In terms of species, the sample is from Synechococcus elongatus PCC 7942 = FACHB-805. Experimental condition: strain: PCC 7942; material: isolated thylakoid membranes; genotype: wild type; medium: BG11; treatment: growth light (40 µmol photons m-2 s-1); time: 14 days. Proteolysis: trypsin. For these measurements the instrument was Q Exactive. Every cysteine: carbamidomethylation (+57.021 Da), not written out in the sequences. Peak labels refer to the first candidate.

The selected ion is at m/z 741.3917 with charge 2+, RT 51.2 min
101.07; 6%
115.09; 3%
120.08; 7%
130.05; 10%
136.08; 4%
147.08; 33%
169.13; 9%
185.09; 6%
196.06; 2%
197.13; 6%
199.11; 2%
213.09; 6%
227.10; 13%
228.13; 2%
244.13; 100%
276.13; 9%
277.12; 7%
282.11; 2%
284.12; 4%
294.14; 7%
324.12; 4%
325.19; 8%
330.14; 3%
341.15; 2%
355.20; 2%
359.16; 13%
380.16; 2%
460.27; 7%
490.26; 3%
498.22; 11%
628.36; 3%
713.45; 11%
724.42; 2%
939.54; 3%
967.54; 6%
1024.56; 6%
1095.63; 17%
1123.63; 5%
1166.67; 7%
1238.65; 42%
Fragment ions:
* 147.08 = y1
* 244.13 = y2
* 359.16 = y3
* 460.27 = b4
* 628.36 = b6
* 967.54 = b9
* 1024.56 = b10
* 1123.63 = b11
* 1238.65 = b12
* 130.05 = y1-NH3
* 227.10 = y2-NH3
* 341.15 = y3-H2O
* 498.22 = y5-NH3
* 724.42 = b7-NH3
* 939.54 = a9
* 1095.63 = a11
* 185.09 = internal DP-CO
* 213.09 = internal DP
* 284.12 = internal PEG
* 101.07 = Imm-Q
* 120.08 = Imm-F
Likeliest peptide: VGFRPALPEGVDPQ (very high)
Mods: none; Formula: C67H104N18O20; Calculated mass: 1480.7674 Da; Precursor error: +1.0 ppm; Neutral mass: 1480.769 Da; Order taken from the database: V1-R4, P5-A6, L7-E9